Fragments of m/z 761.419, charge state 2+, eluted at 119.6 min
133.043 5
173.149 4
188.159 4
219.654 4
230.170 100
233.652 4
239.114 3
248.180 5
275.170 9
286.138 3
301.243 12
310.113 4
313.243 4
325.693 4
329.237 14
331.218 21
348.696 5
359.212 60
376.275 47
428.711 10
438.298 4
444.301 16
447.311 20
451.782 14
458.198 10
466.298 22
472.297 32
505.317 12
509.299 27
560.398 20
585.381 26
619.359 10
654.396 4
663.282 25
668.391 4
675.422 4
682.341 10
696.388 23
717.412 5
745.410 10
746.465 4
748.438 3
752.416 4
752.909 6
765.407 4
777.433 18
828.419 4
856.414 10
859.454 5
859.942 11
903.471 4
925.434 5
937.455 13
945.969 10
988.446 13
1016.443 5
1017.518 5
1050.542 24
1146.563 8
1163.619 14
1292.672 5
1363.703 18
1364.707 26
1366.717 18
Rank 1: [+229.1629]-EILC[+57.0215]GTNEK[+229.1629]
Confidence in the match: 99%
Mods: a TMT 6/10/11-plex tag on the N-terminus, carbamidomethylation on C4 and a TMT 6/10/11-plex tag on K9
Formula: C59[13C]8H114N14[15N]2O21S
Explained intensity: 51%
Bonds covered: 7 of 8
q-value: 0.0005
Species: Homo sapiens
Measured neutral mass: 1520.823 Da
Fragment ions:
ion	m/z
Imm-C(cam)	133.043
tag ion	230.170
a1	331.218
b1	359.212
y1	376.275
a2	444.301
b2	472.297
y2	505.317
b3	585.381
y3	619.359
a4	717.412
b4	745.410
p-H2O²⁺	752.416
p-NH3²⁺	752.909
y5	777.433
b6	903.471
y6	937.455
b7	1017.518
y7	1050.542
b8	1146.563
y8	1163.619

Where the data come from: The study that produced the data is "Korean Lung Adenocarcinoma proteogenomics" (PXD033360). organism=Homo sapiens. Experimental condition: material: lung tissue; clinical group: never-smoker lung adenocarcinoma without EGFR or ALK alteration; extract: tryptic peptides, high-pH reversed-phase fraction, global proteome; fraction: 15. Enzyme: trypsin. Instrument: Q Exactive (fragmentation by HCD).